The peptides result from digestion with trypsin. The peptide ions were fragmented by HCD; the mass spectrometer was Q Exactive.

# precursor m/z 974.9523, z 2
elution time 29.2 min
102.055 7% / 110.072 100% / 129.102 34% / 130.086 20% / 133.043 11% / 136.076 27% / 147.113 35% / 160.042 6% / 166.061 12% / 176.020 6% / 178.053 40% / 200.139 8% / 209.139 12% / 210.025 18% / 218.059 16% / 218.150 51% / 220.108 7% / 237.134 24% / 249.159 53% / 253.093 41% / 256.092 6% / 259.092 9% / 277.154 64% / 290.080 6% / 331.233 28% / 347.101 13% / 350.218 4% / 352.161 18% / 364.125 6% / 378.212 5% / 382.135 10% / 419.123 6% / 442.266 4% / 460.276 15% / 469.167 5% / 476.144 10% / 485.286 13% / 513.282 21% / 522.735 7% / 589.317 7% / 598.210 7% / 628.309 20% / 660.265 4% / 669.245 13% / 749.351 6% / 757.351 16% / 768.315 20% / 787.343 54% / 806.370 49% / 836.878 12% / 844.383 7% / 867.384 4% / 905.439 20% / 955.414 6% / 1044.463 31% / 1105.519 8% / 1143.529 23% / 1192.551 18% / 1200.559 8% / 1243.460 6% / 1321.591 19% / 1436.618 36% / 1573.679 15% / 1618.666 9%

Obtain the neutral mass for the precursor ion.
Take the m/z, subtract 1.00728, multiply what remains by 2, and you get 1947.890 Da.

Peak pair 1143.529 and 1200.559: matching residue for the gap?
For a gap of 57.030, the match is glycine (G), with residue mass 57.021.

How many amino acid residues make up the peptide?
The peptide has 17 residues.

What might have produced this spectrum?
YLVHDESEAVGC[+57.0215]EELAK (secure)

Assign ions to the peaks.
{"Imm-E": 102.055, "Imm-H": 110.072, "y1-18": 129.102, "y1-17": 130.086, "Imm-C(cam)": 133.043, "Imm-Y": 136.076, "y1": 147.113, "y2-18": 200.139, "VH-28 internal": 209.139, "GC[+57.0215] internal": 218.059, "y2": 218.150, "VH internal": 237.134, "a2": 249.159, "HD internal": 253.093, "EE internal": 259.092, "b2": 277.154, "C[+57.0215]E internal": 290.080, "y3": 331.233, "GC[+57.0215]E internal": 347.101, "LVH internal": 350.218, "VHD internal": 352.161, "HDE-18 internal": 364.125, "HDE internal": 382.135, "C[+57.0215]EE internal": 419.123, "y4-18": 442.266, "y4": 460.276, "HDES internal": 469.167, "GC[+57.0215]EE internal": 476.144, "a4": 485.286, "b4": 513.282, "b9^2": 522.735, "y5": 589.317, "b5": 628.309, "y6": 749.351, "b6": 757.351, "y14^2": 787.343, "y7": 806.370, "y15^2": 836.878, "b7": 844.383, "y8": 905.439, "b8-18": 955.414, "b9": 1044.463, "y10": 1105.519, "b10": 1143.529, "y11": 1192.551, "b11": 1200.559, "y12": 1321.591, "y13": 1436.618, "y14": 1573.679, "b14": 1618.666}

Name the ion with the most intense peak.
The ion Imm-H accounts for m/z 110.072: the immonium ion of histidine.

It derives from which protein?
Calmodulin (A0A1I8HMP7), residues 89 to 105 (shared; other genes: 4).

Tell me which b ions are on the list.
b2, b4, b5, b6, b7, b9, b10, b11 and b14.